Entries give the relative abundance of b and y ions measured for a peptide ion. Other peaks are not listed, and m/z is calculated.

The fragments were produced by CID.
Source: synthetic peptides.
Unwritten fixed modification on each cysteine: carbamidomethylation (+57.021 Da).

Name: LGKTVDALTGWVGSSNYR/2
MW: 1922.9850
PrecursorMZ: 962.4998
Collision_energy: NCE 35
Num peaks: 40
299.208 2 b3
338.182 6 y2
400.255 11 b4
452.225 7 y3
499.324 20 b5
513.244 7 y9(2+)
539.257 19 y4
563.767 4 y10(2+)
571.814 4 b11(2+)
614.351 44 b6
620.309 4 y11(2+)
621.348 4 b12(2+)
626.289 19 y5
649.859 4 b13(2+)
683.311 100 y6
685.388 41 b7
713.341 6 y13(2+)
736.891 7 b15(2+)
762.876 7 y14(2+)
782.379 65 y7
793.912 7 b16(2+)
798.472 35 b8
813.400 6 y15(2+)
875.444 2 b17(2+)
899.520 87 b9
905.958 9 y17(2+)
956.541 4 b10
968.458 13 y8
1025.480 70 y9
1126.528 69 y10
1142.620 19 b11
1239.612 37 y11
1241.689 50 b12
1298.710 4 b13
1310.649 39 y12
1385.742 4 b14
1425.676 20 y13
1524.744 7 y14
1625.792 7 y15
1753.887 2 y16

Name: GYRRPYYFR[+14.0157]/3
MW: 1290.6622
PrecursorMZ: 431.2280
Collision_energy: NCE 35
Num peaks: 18
189.135 32 y1
221.092 7 b2
250.137 7 y3(2+)
267.151 73 b4(2+)
315.677 2 b5(2+)
331.668 1 y4(2+)
336.203 53 y2
377.193 11 b3
380.195 33 y5(2+)
397.209 5 b6(2+)
458.245 39 y6(2+)
478.741 17 b7(2+)
499.266 100 y3
533.294 10 b4
536.296 2 y7(2+)
552.275 33 b8(2+)
662.330 24 y4
759.382 72 y5

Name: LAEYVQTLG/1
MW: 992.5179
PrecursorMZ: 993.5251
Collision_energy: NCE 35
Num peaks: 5
418.230 2 y4
576.303 4 b5
704.361 9 b6
805.409 19 b7
918.493 100 b8

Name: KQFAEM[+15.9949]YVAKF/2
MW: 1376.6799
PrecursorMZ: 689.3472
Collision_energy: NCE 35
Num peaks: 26
257.161 3 b2
294.181 24 y2
365.218 22 y3
376.176 2 b6(2+)
387.696 2 y6(2+)
404.229 4 b3
457.707 4 b7(2+)
464.287 7 y4
475.266 10 b4
507.242 3 b8(2+)
542.760 2 b9(2+)
561.270 1 y9(2+)
604.309 11 b5
606.808 18 b10(2+)
625.300 15 y10(2+)
627.350 8 y5
751.344 8 b6
774.385 10 y6
903.428 8 y7
914.408 11 b7
974.465 15 y8
1013.476 62 b8
1084.513 100 b9
1121.534 38 y9
1212.608 3 b10
1249.592 26 y10

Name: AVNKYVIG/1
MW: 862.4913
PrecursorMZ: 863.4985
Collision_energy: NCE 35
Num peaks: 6
413.251 10 b4
576.314 19 b5
579.350 3 y5
675.382 69 b6
693.393 4 y6
788.466 100 b7

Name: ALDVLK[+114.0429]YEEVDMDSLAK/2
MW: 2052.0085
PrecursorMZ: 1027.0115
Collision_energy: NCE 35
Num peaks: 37
300.155 3 b3
331.234 2 y3
399.224 13 b4
418.266 12 y4
512.308 12 b5
533.293 9 y5
568.761 1 y10(2+)
588.301 2 b9(2+)
650.292 2 y11(2+)
664.333 16 y6
754.446 35 b6
760.869 2 b12(2+)
771.361 15 y12(2+)
779.360 49 y7
827.903 12 y13(2+)
861.898 3 b14(2+)
877.438 13 y14(2+)
878.429 31 y8
917.509 23 b7
918.440 12 b15(2+)
934.951 22 y15(2+)
953.959 3 b16(2+)
991.493 8 y16(2+)
1007.471 30 y9
1046.552 10 b8
1136.514 41 y10
1175.594 14 b9
1274.663 26 b10
1299.577 100 y11
1389.690 7 b11
1520.730 4 b12
1541.715 38 y12
1635.757 9 b13
1654.799 12 y13
1722.789 4 b14
1835.873 5 b15
1906.910 3 b16

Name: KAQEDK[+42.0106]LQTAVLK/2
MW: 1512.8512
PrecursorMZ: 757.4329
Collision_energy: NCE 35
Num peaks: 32
260.197 29 y2
328.198 6 b3
359.265 18 y3
371.690 2 b6(2+)
428.232 2 b7(2+)
430.302 18 y4
457.241 6 b4
492.261 4 b8(2+)
529.316 2 y9(2+)
531.350 32 y5
542.785 19 b9(2+)
572.267 49 b5
578.304 18 b10(2+)
593.838 3 y10(2+)
627.838 15 b11(2+)
657.867 16 y11(2+)
659.409 35 y6
684.380 15 b12(2+)
693.385 23 y12(2+)
742.373 20 b6
772.493 36 y7
855.457 39 b7
942.598 84 y8
983.516 31 b8
1057.625 56 y9
1084.563 14 b9
1155.600 47 b10
1186.668 45 y10
1254.669 100 b11
1314.726 20 y11
1367.753 50 b12
1385.763 54 y12

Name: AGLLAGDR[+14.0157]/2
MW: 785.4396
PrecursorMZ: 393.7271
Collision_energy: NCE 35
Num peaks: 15
189.135 2 y1
242.150 28 b3
273.156 2 y5(2+)
304.162 4 y2
329.698 21 y6(2+)
355.234 51 b4
358.208 3 y7(2+)
361.183 88 y3
426.271 62 b5
432.220 100 y4
483.293 3 b6
545.304 43 y5
598.320 1 b7
658.388 2 y6
715.410 1 y7

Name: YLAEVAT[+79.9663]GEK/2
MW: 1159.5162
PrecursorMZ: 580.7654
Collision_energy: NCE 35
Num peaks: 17
276.155 4 y2
277.155 39 b2
333.177 9 y3
342.652 2 y6(2+)
348.192 15 b3
442.692 7 y8(2+)
477.234 15 b4
499.234 3 y9(2+)
514.191 7 y4
647.340 5 b6
684.296 25 y6
813.339 16 y7
828.354 2 b7
884.376 100 y8
885.375 35 b8
997.460 4 y9
1014.418 7 b9

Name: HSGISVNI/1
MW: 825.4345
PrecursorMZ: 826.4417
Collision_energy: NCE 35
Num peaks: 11
246.145 7 y2
282.120 7 b3
345.213 5 y3
395.204 59 b4
432.245 18 y4
482.236 25 b5
545.329 29 y5
581.304 90 b6
602.351 16 y6
689.383 15 y7
695.347 100 b7

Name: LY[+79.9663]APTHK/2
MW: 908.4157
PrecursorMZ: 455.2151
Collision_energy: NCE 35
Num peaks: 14
147.113 10 y1
277.158 1 y5(2+)
284.172 4 y2
357.121 100 b2
382.162 6 b6(2+)
385.219 7 y3
398.673 29 y6(2+)
428.158 47 b3
482.272 37 y4
525.211 1 b4
553.309 96 y5
626.259 4 b5
763.317 14 b6
796.339 21 y6